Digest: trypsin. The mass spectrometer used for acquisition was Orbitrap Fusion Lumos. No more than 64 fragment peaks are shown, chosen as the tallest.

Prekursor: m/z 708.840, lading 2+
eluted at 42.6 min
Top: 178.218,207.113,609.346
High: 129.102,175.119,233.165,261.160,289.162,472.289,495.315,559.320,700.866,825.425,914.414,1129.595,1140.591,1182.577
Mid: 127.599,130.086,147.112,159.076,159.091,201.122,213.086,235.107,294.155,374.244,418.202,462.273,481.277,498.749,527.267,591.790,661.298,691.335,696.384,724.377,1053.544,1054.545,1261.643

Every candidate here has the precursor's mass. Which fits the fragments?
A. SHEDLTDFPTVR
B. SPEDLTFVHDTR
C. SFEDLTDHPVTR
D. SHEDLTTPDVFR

It's C: SFEDLTDHPVTR. Tally of matched b and y ions: 2 for A, 1 for B, 10 for C and 1 for D.

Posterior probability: 0.99
Explained peaks:
| m/z | ion |
|---|---|
| 175.119 | y(1) +R |
| 472.289 | y(4) +PVT |
| 609.346 | y(5) +H |
| 724.377 | y(6) +D |
| 825.425 | y(7) +T |
| 1053.544 | y(9) +DL |
| 527.267 | y(9)^2 |
| 1182.577 | y(10) +E |
| 591.790 | y(10)^2 |
| 235.107 | b(2) +SF |
| 207.113 | a(2) |
| 1054.545 | y(9) iso1 |